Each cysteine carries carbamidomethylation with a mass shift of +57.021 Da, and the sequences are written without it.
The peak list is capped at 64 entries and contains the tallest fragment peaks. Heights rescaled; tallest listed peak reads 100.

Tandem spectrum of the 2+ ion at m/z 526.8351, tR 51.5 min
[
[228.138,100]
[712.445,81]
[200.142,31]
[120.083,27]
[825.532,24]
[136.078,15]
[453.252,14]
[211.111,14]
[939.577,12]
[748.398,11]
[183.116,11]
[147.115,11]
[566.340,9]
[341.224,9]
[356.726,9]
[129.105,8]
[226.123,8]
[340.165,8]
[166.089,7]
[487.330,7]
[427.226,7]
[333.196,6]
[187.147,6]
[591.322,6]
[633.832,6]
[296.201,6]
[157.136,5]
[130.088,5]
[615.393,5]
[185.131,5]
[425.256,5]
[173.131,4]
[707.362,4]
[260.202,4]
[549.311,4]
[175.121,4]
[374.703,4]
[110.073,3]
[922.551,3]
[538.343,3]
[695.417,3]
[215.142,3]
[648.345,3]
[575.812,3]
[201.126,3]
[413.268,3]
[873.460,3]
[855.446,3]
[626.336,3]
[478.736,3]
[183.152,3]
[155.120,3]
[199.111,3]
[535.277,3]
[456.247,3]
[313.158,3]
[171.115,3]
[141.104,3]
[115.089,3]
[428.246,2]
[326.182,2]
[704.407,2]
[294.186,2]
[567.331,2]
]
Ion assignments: y1-H2O+ (129.11), y1-NH3+ (130.09), y1+ (147.12), a2+ (200.14), b2-NH3+ (211.11), int(PQ) (226.12), b2+ (228.14), y2+ (260.20), int(PQN) (340.17), b3+ (341.22), y6++ (356.73), y7++ (413.27), int(NLPQ) (453.25), y4+ (487.33), a5+ (538.34), b5-NH3+ (549.31), b5+ (566.34), y5+ (615.39), y6-NH3+ (695.42), y6+ (712.45), y7+ (825.53), y8-NH3+ (922.55), y8+ (939.58)
Top hit: INLPQNLLK
ID confidence: high, 99%
PTMs: none | Chemical formula: C48H85N13O13 | Calculated mass: 1051.6390 Da | Mass error: +15.8 ppm | Share of listed intensity explained: 65% | Taxon: Brochothrix thermosphacta | Observed mass: 1051.656 Da

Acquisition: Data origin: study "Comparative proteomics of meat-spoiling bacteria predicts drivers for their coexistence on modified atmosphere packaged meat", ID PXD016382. Recorded for this sample: material: bacterial cells; medium: meat simulation medium; time: exponential growth phase. Proteolytic enzyme: trypsin. MS/MS on Q Exactive HF-X, fragmentation by HCD.